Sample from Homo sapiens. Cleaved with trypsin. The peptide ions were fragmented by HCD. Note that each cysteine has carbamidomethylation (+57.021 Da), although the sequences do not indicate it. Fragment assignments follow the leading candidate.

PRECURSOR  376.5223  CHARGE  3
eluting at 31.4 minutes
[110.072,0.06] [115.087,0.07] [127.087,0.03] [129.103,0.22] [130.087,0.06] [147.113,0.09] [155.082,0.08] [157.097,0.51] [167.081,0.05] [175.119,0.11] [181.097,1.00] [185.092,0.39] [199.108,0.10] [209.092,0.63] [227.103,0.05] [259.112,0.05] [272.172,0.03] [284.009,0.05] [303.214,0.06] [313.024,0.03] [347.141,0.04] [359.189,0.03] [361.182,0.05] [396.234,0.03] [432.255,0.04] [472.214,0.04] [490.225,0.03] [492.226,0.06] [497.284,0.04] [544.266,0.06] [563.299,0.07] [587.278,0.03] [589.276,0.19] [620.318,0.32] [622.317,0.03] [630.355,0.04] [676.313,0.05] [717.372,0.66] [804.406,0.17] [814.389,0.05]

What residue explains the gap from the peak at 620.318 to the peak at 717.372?
The match is proline (P): gap 97.054, residue mass 97.053.

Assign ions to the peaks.
147.11 -> y1 +K | 303.21 -> y2 +R | 432.26 -> y3 +E | 563.30 -> y4 +M | 620.32 -> y5 +G | 717.37 -> y6 +P | 359.19 -> y6²⁺ | 804.41 -> y7 +S | 227.10 -> b2 +EP | 129.10 -> y1-H2O | 130.09 -> y1-NH3 | 209.09 -> b2-H2O | 490.23 -> b5-H2O | 199.11 -> a2 | 127.09 -> internal-PG-CO | 155.08 -> internal-PG | 157.10 -> internal-PS-CO | 167.08 -> internal-PS-H2O | 185.09 -> internal-PS

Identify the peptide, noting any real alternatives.
EPPSPGMERK
Match probability: 0.99

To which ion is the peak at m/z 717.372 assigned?
m/z 717.372 is identified as y6, representing the last 6 residues (PGMERK), charge 1+.